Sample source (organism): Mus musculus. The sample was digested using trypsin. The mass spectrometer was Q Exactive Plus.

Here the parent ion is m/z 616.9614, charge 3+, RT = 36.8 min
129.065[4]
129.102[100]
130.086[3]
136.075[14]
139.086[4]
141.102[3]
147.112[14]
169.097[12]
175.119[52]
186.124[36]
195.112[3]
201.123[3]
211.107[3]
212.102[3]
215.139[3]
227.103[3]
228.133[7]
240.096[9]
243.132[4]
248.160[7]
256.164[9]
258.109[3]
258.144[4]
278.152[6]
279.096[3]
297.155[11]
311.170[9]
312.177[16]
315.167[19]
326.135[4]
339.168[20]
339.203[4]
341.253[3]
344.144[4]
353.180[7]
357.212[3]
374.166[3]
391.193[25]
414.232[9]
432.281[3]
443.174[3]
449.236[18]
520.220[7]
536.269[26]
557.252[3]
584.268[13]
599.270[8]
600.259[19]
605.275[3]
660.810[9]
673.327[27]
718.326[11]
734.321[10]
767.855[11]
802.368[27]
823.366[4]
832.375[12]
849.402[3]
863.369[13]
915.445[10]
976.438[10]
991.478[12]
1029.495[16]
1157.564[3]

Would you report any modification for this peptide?
No reportable modification.

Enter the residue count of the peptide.
The peptide has 15 residues.

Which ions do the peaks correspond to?
136.075 -> imm Y, 169.097 -> b2-NH3, 175.119 -> y1, 186.124 -> b2, 215.139 -> int LE-CO, 228.133 -> int NL, 243.132 -> int LE, 258.144 -> int KE, 279.096 -> int DY, 297.155 -> b3-H2O, 312.177 -> y2, 315.167 -> b3, 326.135 -> int EVD-H2O, 339.203 -> int KEV-H2O, 344.144 -> int EVD, 357.212 -> int KEV, 414.232 -> b4, 449.236 -> y3, 536.269 -> y4, 660.810 -> y10^2+, 673.327 -> y5, 718.326 -> y11^2+, 767.855 -> y12^2+, 802.368 -> y6, 823.366 -> y13-H2O^2+, 832.375 -> y13^2+, 915.445 -> y7, 1029.495 -> y8, 1157.564 -> y9

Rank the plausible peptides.
* GKEVDYQNLEHSHHR (0.99)

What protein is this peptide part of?
Myosin phosphatase Rho-interacting protein (Q8C8T6), residues 982 to 996; number of other genes with the same peptide: 1.